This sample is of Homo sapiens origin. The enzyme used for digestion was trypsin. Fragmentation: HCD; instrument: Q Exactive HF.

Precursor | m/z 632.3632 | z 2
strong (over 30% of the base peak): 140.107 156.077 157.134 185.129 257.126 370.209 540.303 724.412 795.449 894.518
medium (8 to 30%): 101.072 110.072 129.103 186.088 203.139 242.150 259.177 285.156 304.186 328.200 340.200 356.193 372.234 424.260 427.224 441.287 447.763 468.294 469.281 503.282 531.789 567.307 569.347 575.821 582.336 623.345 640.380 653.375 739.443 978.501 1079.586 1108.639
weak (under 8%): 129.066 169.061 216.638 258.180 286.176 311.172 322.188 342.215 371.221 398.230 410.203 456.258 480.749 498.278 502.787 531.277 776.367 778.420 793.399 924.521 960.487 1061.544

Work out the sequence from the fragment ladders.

The precursor, m/z 632.3632 with charge state 2+, has neutral mass 1262.712 Da.

In the y series, reading runs from the C-terminus and begins at water plus a proton (19.018):
y1 156.077: +137.059 = H
y(n) 340.200: +184.123 = a gap that fits A + L/I (order open)
y(n) 468.294: +128.094 = K
y(n) 582.336: +114.042 = N
y(n) 653.375: +71.039 = A
y(n) 724.412: +71.037 = A
y(n) 795.449: +71.037 = A
y(n) 894.518: +99.069 = V
Last y ion to whole peptide (MH+): 369.20 = a gap, not read here

For the b series, read from the N-terminus and start from a proton (1.007):
b2 185.129: +184.122 = a gap that fits A + L/I (order open)
b3 242.150: +57.021 = G
b4 370.209: +128.059 = Q
b5 469.281: +99.072 = V
b(n) 924.521: +455.240 = a gap, not read here
Last b ion to whole peptide (MH+, less water): 321.19 = a gap, not read here

Sequence with mass gaps: (184.122 Da)GQVAAANK(184.123 Da)H.

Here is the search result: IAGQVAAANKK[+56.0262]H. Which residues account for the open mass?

- IA: calculated 184.121, observed 184.122
- K[+56.0262]: calculated 184.121, observed 184.123
The whole peptide comes to 1262.710 Da, against 1262.712 measured.

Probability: 90%
Fragment assignments: y1 (156.08), y2 (340.20), y3 (468.29), y4 (582.34), y5 (653.38), y6 (724.41), y7 (795.45), y7^2+ (398.23), y8 (894.52), y8^2+ (447.76), y11^2+ (575.82), b2 (185.13), b3 (242.15), b4 (370.21), b5 (469.28), b10 (924.52), y2-H2O (322.19), y9-NH3^2+ (503.28), y10-NH3^2+ (531.79), y11-NH3^2+ (567.31), b9-H2O (778.42), a2 (157.13), a4 (342.22), internal AG (129.07), internal GQ (186.09), internal AGQ (257.13), internal GQV (285.16), internal AGQV (356.19), imm Q (101.07), imm H (110.07)